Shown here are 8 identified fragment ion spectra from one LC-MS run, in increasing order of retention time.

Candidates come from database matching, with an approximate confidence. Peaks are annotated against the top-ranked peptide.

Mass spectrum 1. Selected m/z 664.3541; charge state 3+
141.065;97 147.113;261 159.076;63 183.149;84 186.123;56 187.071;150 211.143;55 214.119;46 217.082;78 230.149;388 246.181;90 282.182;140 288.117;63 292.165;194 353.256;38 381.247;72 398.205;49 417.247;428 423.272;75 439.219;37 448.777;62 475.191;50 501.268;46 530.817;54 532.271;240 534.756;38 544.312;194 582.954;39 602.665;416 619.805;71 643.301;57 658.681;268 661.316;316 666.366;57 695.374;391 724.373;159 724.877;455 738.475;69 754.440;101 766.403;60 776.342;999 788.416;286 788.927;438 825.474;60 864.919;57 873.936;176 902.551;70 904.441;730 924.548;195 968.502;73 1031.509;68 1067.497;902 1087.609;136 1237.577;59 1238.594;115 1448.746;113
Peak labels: 147.11 [y1], 246.18 [y2], 417.25 [y4], 532.27 [y5], 661.32 [y6], 776.34 [y7], 904.44 [y8], 1067.50 [y9], 724.37 [y13(2+)], 788.42 [y14(2+)], 187.07 [b2], 288.12 [b3], 544.31 [b5], 754.44 [b7], 825.47 [b8], 924.55 [b9], 1087.61 [b10], 643.30 [y6-H2O], 398.21 [b4-H2O], 864.92 [b16-NH3(2+)], 159.08 [a2], 658.68 [precursor-NH3(3+)], 183.15 [internal PI-CO], 186.12 [internal NV-CO], 211.14 [internal PI], 214.12 [internal NV], 217.08 [internal DT], 230.15 [internal TK], 282.18 [internal PIA], 292.17 [internal YK], 381.25 [internal PIAV]
Best candidate: ADTKKPIAVYKDEN[+0.9840]GNVK
How sure: 98%
Molecular formula: C87H143N23O30
Error: +1.7 ppm
Intensity explained: 69%
Cleavages seen: 14 of 17
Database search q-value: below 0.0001

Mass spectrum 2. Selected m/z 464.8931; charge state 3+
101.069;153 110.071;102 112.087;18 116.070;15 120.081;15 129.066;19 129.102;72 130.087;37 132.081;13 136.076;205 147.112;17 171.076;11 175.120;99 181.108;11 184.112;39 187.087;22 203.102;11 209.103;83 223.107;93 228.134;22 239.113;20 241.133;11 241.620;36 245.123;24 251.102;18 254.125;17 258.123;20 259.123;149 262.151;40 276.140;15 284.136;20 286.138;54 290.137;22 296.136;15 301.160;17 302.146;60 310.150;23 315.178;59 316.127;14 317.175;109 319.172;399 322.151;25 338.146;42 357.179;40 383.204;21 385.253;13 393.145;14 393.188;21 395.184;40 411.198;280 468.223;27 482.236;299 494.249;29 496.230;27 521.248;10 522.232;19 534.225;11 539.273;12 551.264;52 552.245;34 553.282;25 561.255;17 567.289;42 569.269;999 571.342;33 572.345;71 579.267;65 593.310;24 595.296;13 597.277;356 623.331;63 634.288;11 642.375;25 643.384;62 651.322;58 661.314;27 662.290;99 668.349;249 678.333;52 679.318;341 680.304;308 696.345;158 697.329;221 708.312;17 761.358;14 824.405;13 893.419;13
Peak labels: 175.12 [y1], 262.15 [y2], 319.17 [y3], 482.24 [y4], 241.62 [y4(2+)], 569.27 [y5], 697.33 [y6], 203.10 [b2], 411.20 [b4], 597.28 [b5], 696.35 [b6], 824.41 [b7], 245.12 [y2-NH3], 301.16 [y3-H2O], 302.15 [y3-NH3], 552.25 [y5-NH3], 679.32 [y6-H2O], 680.30 [y6-NH3], 322.15 [b3-H2O], 393.19 [b4-H2O], 579.27 [b5-H2O], 290.14 [b5-H2O(2+)], 678.33 [b6-H2O], 893.42 [b8-H2O], 383.20 [a4], 668.35 [a6], 181.11 [internal HA-CO], 209.10 [internal HA], 223.11 [internal SY-CO], 228.13 [internal VQ], 239.11 [internal TH], 251.10 [internal SY], 258.12 [internal AW], 310.15 [internal THA], 395.18 [internal HAW], 494.25 [internal HAWV], 496.23 [internal THAW], 110.07 [imm. H], 112.09 [imm. R-NH3], 136.08 [imm. Y]
Best candidate: TTHAWVQSYGSR
How sure: 99%
Molecular formula: C61H89N19O19
Error: -0.5 ppm
Intensity explained: 74%
Cleavages seen: 9 of 11
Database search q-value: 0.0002

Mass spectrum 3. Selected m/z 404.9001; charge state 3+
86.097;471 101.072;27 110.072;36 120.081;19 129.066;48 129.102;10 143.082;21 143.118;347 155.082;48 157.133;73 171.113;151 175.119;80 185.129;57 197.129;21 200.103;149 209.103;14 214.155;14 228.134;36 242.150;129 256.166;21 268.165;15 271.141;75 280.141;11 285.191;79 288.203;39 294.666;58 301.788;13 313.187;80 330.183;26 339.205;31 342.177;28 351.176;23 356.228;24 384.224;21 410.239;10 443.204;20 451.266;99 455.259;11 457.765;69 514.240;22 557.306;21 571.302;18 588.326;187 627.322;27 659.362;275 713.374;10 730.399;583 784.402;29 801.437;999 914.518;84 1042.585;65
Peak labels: 175.12 [y1], 288.20 [y2], 451.27 [y3], 588.33 [y4], 294.67 [y4(2+)], 659.36 [y5], 330.18 [y5(2+)], 730.40 [y6], 801.44 [y7], 914.52 [y8], 457.77 [y8(2+)], 1042.59 [y10], 557.31 [y11(2+)], 171.11 [b2], 228.13 [b3], 571.30 [y4-NH3], 713.37 [y6-NH3], 784.40 [y7-NH3], 143.12 [a2], 101.07 [internal AG-CO], 129.07 [internal AG], 143.08 [internal AA], 157.13 [internal AI-CO], 185.13 [internal AI], 200.10 [internal AGA], 209.10 [internal AH], 242.15 [internal GAI], 256.17 [internal AIA], 280.14 [internal AAH], 313.19 [internal AGAI], 351.18 [internal AAAH], 443.20 [internal AAHY], 86.10 [imm. L/I], 110.07 [imm. H]
Best candidate: VAGAIAAAHYIR
How sure: 99%
Molecular formula: C55H89N17O14
Error: +0.8 ppm
Intensity explained: 90%
Cleavages seen: 11 of 11
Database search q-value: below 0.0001

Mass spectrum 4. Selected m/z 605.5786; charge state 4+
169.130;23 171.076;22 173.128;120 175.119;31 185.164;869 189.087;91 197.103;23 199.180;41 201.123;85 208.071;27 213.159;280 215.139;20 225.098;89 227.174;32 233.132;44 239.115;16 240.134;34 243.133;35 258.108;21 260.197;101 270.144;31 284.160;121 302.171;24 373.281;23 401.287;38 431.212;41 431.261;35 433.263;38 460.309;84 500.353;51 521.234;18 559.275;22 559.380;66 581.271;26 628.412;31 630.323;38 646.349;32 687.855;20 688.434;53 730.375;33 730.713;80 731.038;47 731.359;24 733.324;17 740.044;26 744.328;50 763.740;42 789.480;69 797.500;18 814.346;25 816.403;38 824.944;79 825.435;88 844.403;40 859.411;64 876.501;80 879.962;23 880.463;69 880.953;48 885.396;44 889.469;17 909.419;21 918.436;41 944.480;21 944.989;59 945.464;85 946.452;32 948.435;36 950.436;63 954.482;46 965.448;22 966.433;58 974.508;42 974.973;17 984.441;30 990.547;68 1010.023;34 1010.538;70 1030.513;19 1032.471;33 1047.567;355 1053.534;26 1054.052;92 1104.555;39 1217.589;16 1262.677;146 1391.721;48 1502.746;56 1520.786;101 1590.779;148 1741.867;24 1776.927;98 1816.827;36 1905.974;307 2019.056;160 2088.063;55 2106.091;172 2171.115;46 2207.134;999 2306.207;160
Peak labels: 260.20 [y2], 373.28 [y3], 460.31 [y4], 559.38 [y5], 876.50 [y8], 990.55 [y9], 1047.57 [y10], 1391.72 [y13], 1520.79 [y14], 824.94 [y15(2+)], 1776.93 [y16], 1905.97 [y17], 2019.06 [y18], 1010.02 [y18(2+)], 2106.09 [y19], 2207.13 [y20], 2306.21 [y21], 213.16 [b2], 687.86 [y13-NH3(2+)], 879.96 [y16-H2O(2+)], 880.46 [y16-NH3(2+)], 944.48 [y17-H2O(2+)], 2088.06 [y19-H2O], 185.16 [a2], 171.08 [internal TS-H2O], 173.13 [internal VT-CO], 189.09 [internal TS], 199.18 [internal LI-CO], 201.12 [internal VT], 215.14 [internal IE-CO], 227.17 [internal LI], 243.13 [internal IE], 258.11 [internal EQ], 284.16 [internal TSI-H2O], 302.17 [internal TSI], 431.21 [internal TSIE]
Best candidate: IVTSIEQKEESKGNSTQ[+0.9840]VSLIK
How sure: 98%
Molecular formula: C103H179N27O39
Error: -0.0 ppm
Intensity explained: 64%
Cleavages seen: 16 of 21
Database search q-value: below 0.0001

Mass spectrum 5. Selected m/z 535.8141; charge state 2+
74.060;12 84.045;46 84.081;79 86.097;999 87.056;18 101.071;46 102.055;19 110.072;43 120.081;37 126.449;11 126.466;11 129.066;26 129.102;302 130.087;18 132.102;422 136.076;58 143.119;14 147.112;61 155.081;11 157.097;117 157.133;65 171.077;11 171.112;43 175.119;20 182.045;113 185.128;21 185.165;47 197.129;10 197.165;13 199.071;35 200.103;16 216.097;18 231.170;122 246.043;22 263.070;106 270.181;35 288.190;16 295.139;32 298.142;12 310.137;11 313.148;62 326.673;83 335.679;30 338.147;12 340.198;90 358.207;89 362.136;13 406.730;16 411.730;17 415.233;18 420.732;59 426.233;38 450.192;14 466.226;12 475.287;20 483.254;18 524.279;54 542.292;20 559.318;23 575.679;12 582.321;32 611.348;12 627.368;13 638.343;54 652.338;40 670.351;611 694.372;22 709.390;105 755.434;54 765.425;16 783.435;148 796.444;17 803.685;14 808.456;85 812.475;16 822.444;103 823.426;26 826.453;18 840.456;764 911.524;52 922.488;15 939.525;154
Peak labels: 132.10 [y1], 231.17 [y2], 288.19 [y3], 358.21 [b4], 542.29 [b6], 670.35 [b7], 335.68 [b7(2+)], 783.44 [b8], 840.46 [b9], 420.73 [b9(2+)], 939.53 [b10], 270.18 [y3-H2O], 340.20 [b4-H2O], 524.28 [b6-H2O], 652.34 [b7-H2O], 326.67 [b7-H2O(2+)], 765.43 [b8-H2O], 822.44 [b9-H2O], 823.43 [b9-NH3], 411.73 [b9-H2O(2+)], 911.52 [a10], 129.07 [internal GA], 129.10 [internal GV-CO], 143.12 [internal IG-CO], 157.10 [internal GV], 171.11 [internal IG], 216.10 [internal SQ], 295.14 [internal PSQ-H2O], 313.15 [internal PSQ], 426.23 [internal PSQI], 483.25 [internal PSQIG], 582.32 [internal PSQIGV], 74.06 [imm. T], 84.05 [imm. Q-NH3], 84.08 [imm. K-NH3], 86.10 [imm. L/I], 101.07 [imm. Q]
Best candidate: KGATPSQIGVI
How sure: 99%
Molecular formula: C47H83N13O15
Error: +0.5 ppm
Intensity explained: 78%
Cleavages seen: 6 of 10
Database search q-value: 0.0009

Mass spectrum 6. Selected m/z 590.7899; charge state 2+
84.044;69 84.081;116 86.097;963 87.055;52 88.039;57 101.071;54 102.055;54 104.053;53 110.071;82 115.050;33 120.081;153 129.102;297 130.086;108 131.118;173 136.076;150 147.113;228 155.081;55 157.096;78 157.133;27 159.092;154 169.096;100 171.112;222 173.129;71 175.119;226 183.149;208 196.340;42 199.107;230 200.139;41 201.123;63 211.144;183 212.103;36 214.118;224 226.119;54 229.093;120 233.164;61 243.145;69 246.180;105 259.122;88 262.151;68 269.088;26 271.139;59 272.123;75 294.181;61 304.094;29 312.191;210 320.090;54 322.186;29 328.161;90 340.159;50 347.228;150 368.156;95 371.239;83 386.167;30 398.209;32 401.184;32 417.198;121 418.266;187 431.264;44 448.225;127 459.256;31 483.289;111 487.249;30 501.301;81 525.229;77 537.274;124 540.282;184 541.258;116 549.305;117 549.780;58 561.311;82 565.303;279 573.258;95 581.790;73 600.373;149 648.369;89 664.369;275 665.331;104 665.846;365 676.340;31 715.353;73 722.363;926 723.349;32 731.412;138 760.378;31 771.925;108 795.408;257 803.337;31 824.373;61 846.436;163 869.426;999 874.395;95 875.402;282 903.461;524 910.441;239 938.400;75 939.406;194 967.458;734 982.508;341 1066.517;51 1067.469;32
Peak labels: 147.11 [y1], 246.18 [y2], 347.23 [y3], 418.27 [y4], 565.30 [y5], 664.37 [y6], 795.41 [y7], 398.21 [y7(2+)], 910.44 [y8], 967.46 [y9], 1066.52 [y10], 115.05 [b2], 214.12 [b3], 271.14 [b4], 386.17 [b5], 129.10 [y1-H2O], 130.09 [y1-NH3], 501.30 [y5-CH4SO], 600.37 [y6-CH4SO], 731.41 [y7-CH4SO], 846.44 [y8-CH4SO], 903.46 [y9-CH4SO], 368.16 [b5-H2O], 87.06 [a2], 243.15 [a4], 581.79 [precursor-H2O(2+)], 272.12 [internal VGD], 304.09 [internal GDM], 84.08 [imm. K-NH3], 88.04 [imm. D], 104.05 [imm. M]
Best candidate: GGVGDMVM[+15.9949]ATVK
How sure: 90%
Other possibilities: GGVGDM[+15.9949]VMATVK, 10%
Localization is not certain.
Molecular formula: C48H85N13O17S2
Error: +2.1 ppm
Intensity explained: 34%
Cleavages seen: 10 of 11
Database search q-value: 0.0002

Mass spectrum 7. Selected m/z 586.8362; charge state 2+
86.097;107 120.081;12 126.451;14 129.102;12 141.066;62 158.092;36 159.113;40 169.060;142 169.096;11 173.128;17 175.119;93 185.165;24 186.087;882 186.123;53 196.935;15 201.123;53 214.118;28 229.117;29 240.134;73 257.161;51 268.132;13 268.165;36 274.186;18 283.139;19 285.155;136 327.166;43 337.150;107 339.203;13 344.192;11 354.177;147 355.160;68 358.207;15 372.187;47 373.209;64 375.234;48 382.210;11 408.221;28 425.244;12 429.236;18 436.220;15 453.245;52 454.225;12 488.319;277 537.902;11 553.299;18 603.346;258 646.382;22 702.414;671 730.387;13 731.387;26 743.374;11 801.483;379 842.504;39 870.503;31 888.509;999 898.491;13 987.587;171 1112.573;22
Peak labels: 175.12 [y1], 274.19 [y2], 375.23 [y3], 488.32 [y4], 603.35 [y5], 702.41 [y6], 801.48 [y7], 888.51 [y8], 987.59 [y9], 186.09 [b2], 285.16 [b3], 372.19 [b4], 358.21 [y3-NH3], 870.50 [y8-H2O], 169.06 [b2-NH3], 268.13 [b3-NH3], 354.18 [b4-H2O], 355.16 [b4-NH3], 453.25 [b5-H2O], 454.23 [b5-NH3], 553.30 [b6-NH3], 158.09 [a2], 257.16 [a3], 344.19 [a4], 173.13 [internal TV-CO], 186.12 [internal NV-CO], 201.12 [internal TV], 214.12 [internal NV], 229.12 [internal DL], 429.24 [internal VDLT], 86.10 [imm. L/I]
Best candidate: ANVSVVDLTVR
How sure: 99%
Molecular formula: C50H89N15O17
Error: +1.5 ppm
Intensity explained: 86%
Cleavages seen: 9 of 10
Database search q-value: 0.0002

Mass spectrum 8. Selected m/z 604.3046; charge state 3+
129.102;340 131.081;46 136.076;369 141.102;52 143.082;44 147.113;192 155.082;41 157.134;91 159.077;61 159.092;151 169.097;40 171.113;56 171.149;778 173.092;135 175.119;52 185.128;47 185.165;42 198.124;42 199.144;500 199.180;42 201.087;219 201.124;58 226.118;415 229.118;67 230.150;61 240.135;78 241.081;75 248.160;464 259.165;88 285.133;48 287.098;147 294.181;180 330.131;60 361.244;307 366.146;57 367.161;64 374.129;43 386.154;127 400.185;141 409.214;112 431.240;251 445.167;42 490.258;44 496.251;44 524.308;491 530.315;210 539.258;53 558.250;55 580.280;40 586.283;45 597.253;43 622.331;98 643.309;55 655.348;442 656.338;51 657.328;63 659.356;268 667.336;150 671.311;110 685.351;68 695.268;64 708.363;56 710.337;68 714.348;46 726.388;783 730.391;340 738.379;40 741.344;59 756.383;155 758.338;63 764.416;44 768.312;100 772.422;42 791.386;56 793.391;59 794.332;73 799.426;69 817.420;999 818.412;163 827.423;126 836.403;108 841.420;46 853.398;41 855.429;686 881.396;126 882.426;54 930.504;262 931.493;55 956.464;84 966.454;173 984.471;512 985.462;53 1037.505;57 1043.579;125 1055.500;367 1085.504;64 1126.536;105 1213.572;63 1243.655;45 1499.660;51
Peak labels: 147.11 [y1], 248.16 [y2], 361.24 [y3], 524.31 [y4], 655.35 [y5], 726.39 [y6], 855.43 [y7], 984.47 [y8], 1055.50 [y9], 1126.54 [y10], 1213.57 [y11], 1499.66 [y15], 199.14 [b2], 685.35 [b8], 756.38 [b9], 827.42 [b10], 956.46 [b11], 1085.50 [b12], 129.10 [y1-H2O], 230.15 [y2-H2O], 708.36 [y6-H2O], 966.45 [y8-H2O], 1037.51 [y9-H2O], 741.34 [y15-H2O(2+)], 667.34 [b8-H2O], 738.38 [b9-H2O], 171.15 [a2], 799.43 [a10], 131.08 [internal SA-CO], 143.08 [internal AA], 159.08 [internal SA], 171.11 [internal IG], 173.09 [internal AE-CO], 201.09 [internal AE], 287.10 [internal GGGD], 330.13 [internal AEE], 366.15 [internal AMY], 136.08 [imm. Y]
Best candidate: VVIGGGDSAAEEAMYLTK
How sure: 99%
Molecular formula: C78H127N19O28S
Error: +5.6 ppm
Intensity explained: 56%
Cleavages seen: 13 of 17
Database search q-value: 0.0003

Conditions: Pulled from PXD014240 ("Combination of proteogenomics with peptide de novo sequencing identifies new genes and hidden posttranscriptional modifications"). The sample material stems from Sordaria macrospora. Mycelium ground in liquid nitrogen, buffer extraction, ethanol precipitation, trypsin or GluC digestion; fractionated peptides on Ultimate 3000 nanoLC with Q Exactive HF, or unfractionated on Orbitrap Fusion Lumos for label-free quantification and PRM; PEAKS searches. The sample: strain: R19027 (wild type); genotype: wild type; genome: PRJNA391581; material: mycelium; time: 7 days; medium: BMM liquid medium; method: trypsin digestion, pH 8. The sample was digested using trypsin.